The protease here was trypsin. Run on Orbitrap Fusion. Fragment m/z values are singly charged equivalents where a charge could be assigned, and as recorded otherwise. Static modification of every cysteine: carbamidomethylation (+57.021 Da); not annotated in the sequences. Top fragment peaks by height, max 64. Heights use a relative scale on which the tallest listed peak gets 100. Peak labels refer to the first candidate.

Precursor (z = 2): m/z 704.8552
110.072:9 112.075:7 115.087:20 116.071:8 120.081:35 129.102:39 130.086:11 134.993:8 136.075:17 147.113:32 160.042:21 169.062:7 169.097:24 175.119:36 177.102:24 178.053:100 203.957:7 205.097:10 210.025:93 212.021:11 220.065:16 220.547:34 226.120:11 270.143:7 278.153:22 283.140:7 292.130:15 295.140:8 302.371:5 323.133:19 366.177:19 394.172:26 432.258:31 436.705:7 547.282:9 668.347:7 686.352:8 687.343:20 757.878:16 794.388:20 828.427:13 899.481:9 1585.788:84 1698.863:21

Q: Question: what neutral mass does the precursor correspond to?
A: Subtract 1.00728 from the m/z and multiply the result by 2: 1407.696 Da.

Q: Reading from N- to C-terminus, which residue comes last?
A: Lysine, i.e. K.

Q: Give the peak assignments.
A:
ion	m/z
Imm-H	110.072
Imm-F	120.081
y1-H2O	129.102
y1-NH3	130.086
y1	147.113
a2	177.102
b2	205.097
y2	278.153
b3	292.130
y8	899.481

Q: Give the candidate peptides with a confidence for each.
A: GFSAFAHSQVVMK
Certainty: confident, 99%

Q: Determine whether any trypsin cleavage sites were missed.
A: No, none.

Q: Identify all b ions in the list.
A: b2 and b3.

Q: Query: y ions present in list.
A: y1, y2 and y8.

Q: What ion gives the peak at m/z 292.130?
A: What appears at m/z 292.130 is b3, namely the first 3 residues (GFS), charge 1+.